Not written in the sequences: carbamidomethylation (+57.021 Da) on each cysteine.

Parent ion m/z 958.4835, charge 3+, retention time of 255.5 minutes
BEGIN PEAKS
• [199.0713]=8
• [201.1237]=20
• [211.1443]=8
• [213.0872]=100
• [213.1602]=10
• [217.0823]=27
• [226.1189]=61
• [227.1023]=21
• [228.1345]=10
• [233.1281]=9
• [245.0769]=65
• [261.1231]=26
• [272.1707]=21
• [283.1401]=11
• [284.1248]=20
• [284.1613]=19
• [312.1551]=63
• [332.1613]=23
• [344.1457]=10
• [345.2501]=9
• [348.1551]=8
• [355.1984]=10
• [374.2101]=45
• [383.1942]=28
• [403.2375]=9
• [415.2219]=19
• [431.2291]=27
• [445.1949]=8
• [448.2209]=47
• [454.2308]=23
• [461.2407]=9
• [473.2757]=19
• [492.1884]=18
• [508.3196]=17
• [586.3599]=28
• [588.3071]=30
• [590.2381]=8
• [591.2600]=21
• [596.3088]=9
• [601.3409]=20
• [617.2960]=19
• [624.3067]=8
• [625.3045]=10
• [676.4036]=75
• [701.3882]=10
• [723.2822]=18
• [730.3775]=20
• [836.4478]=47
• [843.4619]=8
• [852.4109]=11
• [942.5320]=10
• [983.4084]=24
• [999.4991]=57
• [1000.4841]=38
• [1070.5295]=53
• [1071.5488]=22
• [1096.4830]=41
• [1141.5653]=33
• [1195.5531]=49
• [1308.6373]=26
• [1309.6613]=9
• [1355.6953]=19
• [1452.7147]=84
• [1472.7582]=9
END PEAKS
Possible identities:
* N[Deamidated]EVTYDPYLVLIPDVAAYCPAYVVK, probability 99%
Calculated monoisotopic mass: 2872.4245 Da
Precursor mass error: +1.5 ppm
Backbone bonds with an ion: 15 of 24
Neutral mass: 2872.429 Da
Residues the ladder does not order: N1-E2, Y5-D6, P7-Y8, P13-V15, Y18-C19, P20-A21, V23-K25
Identified fragments:
BEGIN PEAKS
• [199.0713]=8 "?"
• [201.1237]=20 "?"
• [211.1443]=8 "?"
• [213.0872]=100 "?"
• [213.1602]=10 "?"
• [217.0823]=27 "a2+"
• [226.1189]=61 "?"
• [227.1023]=21 "?"
• [228.1345]=10 "?"
• [233.1281]=9 "?"
• [245.0769]=65 "b2+"
• [261.1231]=26 "?"
• [272.1707]=21 "?"
• [283.1401]=11 "?"
• [284.1248]=20 "?"
• [284.1613]=19 "?"
• [312.1551]=63 "PDV internal"
• [332.1613]=23 "PAY internal"
• [344.1457]=10 "b3+"
• [345.2501]=9 "y3+"
• [348.1551]=8 "?"
• [355.1984]=10 "?"
• [374.2101]=45 "PYL internal"
• [383.1942]=28 "PDVA internal"
• [403.2375]=9 "?"
• [415.2219]=19 "?"
• [431.2291]=27 "PAYV internal"
• [445.1949]=8 "b4+"
• [448.2209]=47 "?"
• [454.2308]=23 "PDVAA internal"
• [461.2407]=9 "?"
• [473.2757]=19 "PYLV internal"
• [492.1884]=18 "AYCP internal"
• [508.3196]=17 "y4+"
• [586.3599]=28 "PYLVL internal"
• [588.3071]=30 "?"
• [590.2381]=8 "b5-H2O+"
• [591.2600]=21 "?"
• [596.3088]=9 "?"
• [601.3409]=20 "?"
• [617.2960]=19 "PDVAAY internal"
• [624.3067]=8 "?"
• [625.3045]=10 "?"
• [676.4036]=75 "y6+"
• [701.3882]=10 "?"
• [723.2822]=18 "b6+"
• [730.3775]=20 "?"
• [836.4478]=47 "?"
• [843.4619]=8 "?"
• [852.4109]=11 "?"
• [942.5320]=10 "?"
• [983.4084]=24 "b8+"
• [999.4991]=57 "y8+"
• [1000.4841]=38 "?"
• [1070.5295]=53 "y9+"
• [1071.5488]=22 "?"
• [1096.4830]=41 "b9+"
• [1141.5653]=33 "y10+"
• [1195.5531]=49 "b10+"
• [1308.6373]=26 "b11+"
• [1309.6613]=9 "?"
• [1355.6953]=19 "?"
• [1452.7147]=84 "y13+"
• [1472.7582]=9 "?"
END PEAKS

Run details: The material is from Homo sapiens. Experimental condition: material: colon mucosa biopsy (sigmoid); clinical group: healthy control; method: nanoLC C18, Q Exactive Plus, positive DDA, label-free. The digestion used trypsin. Method used for fragmentation: HCD.